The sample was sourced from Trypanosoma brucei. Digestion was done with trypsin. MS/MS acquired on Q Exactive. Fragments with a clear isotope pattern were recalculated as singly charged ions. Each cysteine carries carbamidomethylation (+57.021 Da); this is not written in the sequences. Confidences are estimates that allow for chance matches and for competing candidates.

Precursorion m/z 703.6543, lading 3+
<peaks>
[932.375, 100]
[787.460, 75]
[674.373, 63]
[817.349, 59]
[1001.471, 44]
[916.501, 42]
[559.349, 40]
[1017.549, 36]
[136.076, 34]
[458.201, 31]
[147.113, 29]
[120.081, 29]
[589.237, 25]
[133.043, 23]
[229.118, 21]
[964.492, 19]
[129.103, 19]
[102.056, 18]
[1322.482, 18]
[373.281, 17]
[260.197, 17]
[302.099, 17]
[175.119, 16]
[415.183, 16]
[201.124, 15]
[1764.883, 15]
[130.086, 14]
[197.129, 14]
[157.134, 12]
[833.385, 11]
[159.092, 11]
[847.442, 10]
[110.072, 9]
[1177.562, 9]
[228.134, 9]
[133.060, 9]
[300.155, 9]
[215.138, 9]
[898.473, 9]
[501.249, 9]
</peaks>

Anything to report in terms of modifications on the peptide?
No, there is none to report.

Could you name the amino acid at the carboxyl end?
Lysine (K).

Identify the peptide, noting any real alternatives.
RGEDMDLDCTEIDGELLK
Confidence: 99%

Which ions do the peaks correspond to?
932.375 = b8, 787.460 = y7, 674.373 = y6, 817.349 = b7, 916.501 = y8, 559.349 = y5, 1017.549 = y9, 458.201 = b4, 147.113 = y1, 589.237 = b5, 133.043 = immonium C(cam), 229.118 = DL internal, 129.103 = y1-18, 102.056 = immonium E, 1322.482 = b11, 373.281 = y3, 260.197 = y2, 302.099 = GED internal, 415.183 = EIDG internal, 201.124 = DL-28 internal, 130.086 = y1-17, 1177.562 = y10, 300.155 = GEL internal, 898.473 = y8-18

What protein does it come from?
Paraflagellar rod component (Tb11.01.3000, Q383F7), residues 94 to 111.